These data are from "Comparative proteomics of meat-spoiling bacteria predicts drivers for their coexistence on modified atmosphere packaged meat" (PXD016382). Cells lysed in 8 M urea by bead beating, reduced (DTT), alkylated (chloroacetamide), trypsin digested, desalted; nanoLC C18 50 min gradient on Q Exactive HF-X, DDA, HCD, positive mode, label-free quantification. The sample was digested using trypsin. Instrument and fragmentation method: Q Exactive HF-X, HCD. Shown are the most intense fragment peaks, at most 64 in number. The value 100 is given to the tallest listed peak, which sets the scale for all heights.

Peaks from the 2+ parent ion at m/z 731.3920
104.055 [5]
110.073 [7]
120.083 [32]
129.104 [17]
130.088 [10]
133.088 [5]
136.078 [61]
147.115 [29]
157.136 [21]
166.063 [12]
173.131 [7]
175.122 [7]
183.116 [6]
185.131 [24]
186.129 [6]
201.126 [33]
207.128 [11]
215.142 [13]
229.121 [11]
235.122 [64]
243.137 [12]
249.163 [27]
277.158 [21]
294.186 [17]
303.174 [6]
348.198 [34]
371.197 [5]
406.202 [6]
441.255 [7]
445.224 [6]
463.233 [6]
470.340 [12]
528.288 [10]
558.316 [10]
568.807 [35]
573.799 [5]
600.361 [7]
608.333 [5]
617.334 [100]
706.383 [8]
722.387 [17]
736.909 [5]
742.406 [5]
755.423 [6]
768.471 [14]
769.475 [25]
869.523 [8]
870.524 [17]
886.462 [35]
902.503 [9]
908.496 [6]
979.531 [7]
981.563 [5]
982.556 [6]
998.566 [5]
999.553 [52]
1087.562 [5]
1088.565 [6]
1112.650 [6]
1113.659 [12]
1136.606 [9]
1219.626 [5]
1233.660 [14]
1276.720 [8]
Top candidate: EVPHIMQVSFFK, secure, 99%
Modifications: none
Calculated monoisotopic mass: 1460.7486 Da
Precursor mass error: +14.2 ppm
Matched intensity: 57%
Cleavages seen: 9 of 11
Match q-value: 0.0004
Taxon: Carnobacterium divergens
Neutral mass: 1460.769 Da
Ion assignments:
y10²⁺: 617.334
int PH: 235.122
y8: 999.553
y7: 886.462
y9²⁺: 568.807
a2: 201.126
Imm-F: 120.083
y1: 147.115
y2-NH3: 277.158
y1-H2O: 129.104
y2: 294.186
precursor-H2O²⁺: 722.387
y10: 1233.660
b2: 229.121
int PH-CO: 207.128
y4: 528.288
b5-H2O: 558.316
y1-NH3: 130.088
y9: 1136.606
int PHIMQV: 706.383
y3: 441.255
Imm-H: 110.073
b4-H2O: 445.224
y6: 755.423
b4: 463.233
y10-H2O²⁺: 608.333
Imm-M: 104.055
Probably co-isolated: AIYLETPSNPLLK (2+), giving b2 185.131, b3 348.198, y4 470.340, y7 768.471, y8 869.523, y9 998.566